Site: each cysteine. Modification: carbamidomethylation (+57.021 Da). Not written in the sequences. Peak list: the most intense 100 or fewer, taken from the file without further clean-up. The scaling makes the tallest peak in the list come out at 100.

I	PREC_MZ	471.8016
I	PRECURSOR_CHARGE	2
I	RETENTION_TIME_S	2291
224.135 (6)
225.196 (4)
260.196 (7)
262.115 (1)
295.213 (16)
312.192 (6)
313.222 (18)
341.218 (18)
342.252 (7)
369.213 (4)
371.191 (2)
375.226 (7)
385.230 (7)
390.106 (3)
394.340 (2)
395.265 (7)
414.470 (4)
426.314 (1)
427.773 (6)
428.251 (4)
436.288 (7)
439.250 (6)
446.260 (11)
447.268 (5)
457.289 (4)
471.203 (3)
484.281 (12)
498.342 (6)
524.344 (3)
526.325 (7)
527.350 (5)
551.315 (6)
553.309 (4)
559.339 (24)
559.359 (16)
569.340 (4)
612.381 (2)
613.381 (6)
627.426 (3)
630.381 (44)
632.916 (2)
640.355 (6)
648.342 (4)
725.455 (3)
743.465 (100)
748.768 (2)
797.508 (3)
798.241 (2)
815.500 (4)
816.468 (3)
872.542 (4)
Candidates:
1. AKLALADLK | firm
Modified residues: none | Formula: C43H79N11O12 | Intensity explained: 57% | Backbone bonds with an ion: 7 of 8 | Source protein: Chaperonin GroEL (groEL, A5FIV1) | Protein positions: 422-430 | Organism: Flavobacterium johnsoniae | Neutral mass: 941.589 Da | Residues whose order the peaks leave open: L8-K9
Marked peaks: 260.196 y2, 295.213 b3-H2O, 313.222 b3, 371.191 internal ALAD, 375.226 y3, 427.773 y8-NH3^2, 428.251 y4-H2O, 436.288 y8^2, 446.260 y4, 447.268 y4 iso1, 559.339 y5, 630.381 y6, 725.455 y7-H2O, 743.465 y7

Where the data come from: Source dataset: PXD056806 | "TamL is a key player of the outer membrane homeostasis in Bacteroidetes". Source organism: Flavobacterium johnsoniae. Sample conditions: medium: CYE medium. Enzyme: trypsin. Data were collected on timsTOF Pro.